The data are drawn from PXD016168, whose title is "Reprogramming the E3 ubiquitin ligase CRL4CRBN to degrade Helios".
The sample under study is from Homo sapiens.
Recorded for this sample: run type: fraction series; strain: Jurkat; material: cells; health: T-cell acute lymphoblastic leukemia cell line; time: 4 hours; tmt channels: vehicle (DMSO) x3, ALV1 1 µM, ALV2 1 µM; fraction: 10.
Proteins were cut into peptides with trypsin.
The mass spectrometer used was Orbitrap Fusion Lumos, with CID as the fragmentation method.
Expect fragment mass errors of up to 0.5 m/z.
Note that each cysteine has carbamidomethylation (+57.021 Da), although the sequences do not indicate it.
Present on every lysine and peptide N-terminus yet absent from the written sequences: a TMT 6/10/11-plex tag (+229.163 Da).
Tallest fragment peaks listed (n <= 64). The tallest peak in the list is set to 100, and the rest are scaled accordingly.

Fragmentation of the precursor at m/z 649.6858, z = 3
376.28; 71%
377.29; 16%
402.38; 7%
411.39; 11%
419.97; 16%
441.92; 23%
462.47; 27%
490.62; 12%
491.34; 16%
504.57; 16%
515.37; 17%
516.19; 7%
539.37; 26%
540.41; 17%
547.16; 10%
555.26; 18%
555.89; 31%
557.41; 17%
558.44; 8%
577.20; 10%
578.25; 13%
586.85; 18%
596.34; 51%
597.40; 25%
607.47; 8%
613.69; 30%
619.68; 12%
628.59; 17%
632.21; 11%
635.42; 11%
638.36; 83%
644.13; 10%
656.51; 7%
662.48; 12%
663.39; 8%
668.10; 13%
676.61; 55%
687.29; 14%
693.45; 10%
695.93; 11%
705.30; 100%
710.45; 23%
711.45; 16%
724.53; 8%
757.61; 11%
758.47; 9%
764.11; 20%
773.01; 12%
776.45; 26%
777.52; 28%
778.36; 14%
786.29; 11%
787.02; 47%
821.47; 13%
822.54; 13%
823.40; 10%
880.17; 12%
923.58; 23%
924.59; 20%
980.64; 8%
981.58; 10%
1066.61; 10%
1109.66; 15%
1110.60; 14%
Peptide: ATIFNFGEQNGYK
How sure: almost certain, 99%
Formula: C84[13C]8H137N19[15N]2O25 | Theoretical neutral mass: 1946.0304 Da | Error: +2.7 ppm | Backbone bonds with an ion: 11 of 12 | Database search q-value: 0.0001 | Protein match: 6-phosphofructo-2-kinase/fructose-2,6-bisphosphatase 4 (PFKFB4, Q16877) | Position in protein: 139-151 | Species: Homo sapiens | Neutral mass: 1946.036 Da | Residues the ladder does not order: A1-T2
Fragment assignments:
| m/z | ion |
|---|---|
| 376.28 | y1 |
| 539.37 | y2 |
| 596.34 | y3 |
| 710.45 | y4 |
| 402.38 | b2 |
| 515.37 | b3 |
| 662.48 | b4 |
| 776.45 | b5 |
| 923.58 | b6 |
| 462.47 | b6²⁺ |
| 980.64 | b7 |
| 1109.66 | b8 |
| 555.26 | b8²⁺ |
| 676.61 | b10²⁺ |
| 705.30 | b11²⁺ |
| 693.45 | y4-NH3 |
| 821.47 | y5-NH3 |
| 777.52 | b12-H2O²⁺ |
| 377.29 | y1 M+1 |
| 516.19 | b3 M+1 |
| 597.40 | y3 M+1 |